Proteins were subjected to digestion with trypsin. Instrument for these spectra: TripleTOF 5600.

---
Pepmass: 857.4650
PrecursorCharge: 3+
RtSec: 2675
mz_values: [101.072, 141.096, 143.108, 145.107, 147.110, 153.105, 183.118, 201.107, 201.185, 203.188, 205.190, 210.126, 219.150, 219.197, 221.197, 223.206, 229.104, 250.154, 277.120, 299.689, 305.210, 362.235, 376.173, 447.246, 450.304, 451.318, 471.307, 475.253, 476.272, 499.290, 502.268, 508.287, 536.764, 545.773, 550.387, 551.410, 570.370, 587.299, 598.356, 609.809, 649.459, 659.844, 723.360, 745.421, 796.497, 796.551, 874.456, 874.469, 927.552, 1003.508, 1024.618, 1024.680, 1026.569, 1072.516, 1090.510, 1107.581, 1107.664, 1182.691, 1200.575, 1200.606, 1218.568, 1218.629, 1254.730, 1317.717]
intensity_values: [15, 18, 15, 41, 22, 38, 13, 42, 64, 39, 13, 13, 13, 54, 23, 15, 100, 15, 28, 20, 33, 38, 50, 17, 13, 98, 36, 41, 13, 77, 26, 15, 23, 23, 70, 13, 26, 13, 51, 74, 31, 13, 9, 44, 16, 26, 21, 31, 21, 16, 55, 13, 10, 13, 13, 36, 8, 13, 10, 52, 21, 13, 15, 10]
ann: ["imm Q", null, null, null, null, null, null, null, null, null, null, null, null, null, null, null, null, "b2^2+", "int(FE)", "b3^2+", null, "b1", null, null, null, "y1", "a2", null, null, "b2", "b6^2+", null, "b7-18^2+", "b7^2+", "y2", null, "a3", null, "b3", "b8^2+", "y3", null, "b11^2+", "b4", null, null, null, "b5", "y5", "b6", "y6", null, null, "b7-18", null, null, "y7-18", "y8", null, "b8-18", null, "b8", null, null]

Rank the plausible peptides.
[iTRAQ8plex]-GHVFEESQVAGTPMFVVK[iTRAQ8plex] (almost certain, 99%)

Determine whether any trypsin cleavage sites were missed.
Missed sites: 0.